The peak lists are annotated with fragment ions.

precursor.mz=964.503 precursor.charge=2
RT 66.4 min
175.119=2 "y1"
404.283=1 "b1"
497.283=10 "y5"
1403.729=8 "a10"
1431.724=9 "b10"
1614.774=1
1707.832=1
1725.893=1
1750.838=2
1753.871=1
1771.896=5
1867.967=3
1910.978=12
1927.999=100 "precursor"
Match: (tmtpro)-VALVYGQMNEPPGAR, carrying a sodium ion in place of a proton (+21.982 Da) at an undetermined site (0.40); something else (0.60)

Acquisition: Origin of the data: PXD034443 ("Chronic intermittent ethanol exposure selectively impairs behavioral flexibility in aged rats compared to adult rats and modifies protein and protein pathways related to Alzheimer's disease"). The material is from Rattus norvegicus. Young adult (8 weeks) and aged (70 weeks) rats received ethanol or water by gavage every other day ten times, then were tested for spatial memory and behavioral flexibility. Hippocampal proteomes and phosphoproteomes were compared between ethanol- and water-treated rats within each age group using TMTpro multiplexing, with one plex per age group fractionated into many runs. Sample details: material: hippocampus; time: aged (70 weeks old at start); tmt mix: ethanol gavage and water gavage rats; fraction: 9. For digestion, trypsin was used. Data were collected on Q Exactive HF.